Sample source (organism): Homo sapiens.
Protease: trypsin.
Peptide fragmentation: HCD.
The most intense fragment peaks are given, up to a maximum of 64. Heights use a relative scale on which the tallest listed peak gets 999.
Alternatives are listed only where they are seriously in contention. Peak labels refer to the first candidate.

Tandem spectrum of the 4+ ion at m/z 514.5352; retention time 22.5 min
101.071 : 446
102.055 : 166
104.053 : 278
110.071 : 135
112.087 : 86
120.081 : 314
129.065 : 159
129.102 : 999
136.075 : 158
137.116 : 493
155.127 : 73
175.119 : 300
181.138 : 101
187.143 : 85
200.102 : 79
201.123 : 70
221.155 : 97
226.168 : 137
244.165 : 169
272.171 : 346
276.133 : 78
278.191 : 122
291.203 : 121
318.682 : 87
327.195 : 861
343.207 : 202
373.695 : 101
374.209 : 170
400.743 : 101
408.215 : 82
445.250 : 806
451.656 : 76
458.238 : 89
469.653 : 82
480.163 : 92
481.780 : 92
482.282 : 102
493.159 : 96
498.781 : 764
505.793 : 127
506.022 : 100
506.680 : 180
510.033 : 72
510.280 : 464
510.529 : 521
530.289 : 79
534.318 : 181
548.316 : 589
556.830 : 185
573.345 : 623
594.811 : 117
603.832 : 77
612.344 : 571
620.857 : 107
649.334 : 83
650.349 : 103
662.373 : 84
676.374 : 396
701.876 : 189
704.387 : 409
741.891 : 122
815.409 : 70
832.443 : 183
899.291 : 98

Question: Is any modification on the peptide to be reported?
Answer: No.

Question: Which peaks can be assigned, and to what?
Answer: 101.071 is immonium Q, 102.055 is immonium E, 104.053 is immonium M, 112.087 is immonium R-NH3, 175.119 is y1, 200.102 is int AQ, 221.155 is b3^2+, 318.682 is b5-NH3^2+, 327.195 is b5^2+, 374.209 is y3, 408.215 is y7-NH3^2+, 445.250 is y4, 498.781 is b8^2+, 510.033 is parent-H2O^4+, 510.280 is parent-NH3^4+, 510.529 is parent-NH3^4+ isotope, 530.289 is y9^2+, 548.316 is b9^2+, 573.345 is y5, 594.811 is y10^2+, 603.832 is b10-NH3^2+, 612.344 is b10^2+, 676.374 is b11^2+, 701.876 is y12^2+, 704.387 is y6, 741.891 is b12^2+, 815.409 is y7-NH3, 832.443 is y7

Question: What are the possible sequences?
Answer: RRKPDTIEVQQMKAQAR [very high, 99%]

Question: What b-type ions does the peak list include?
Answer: b3, b5, b8, b9, b10, b11 and b12.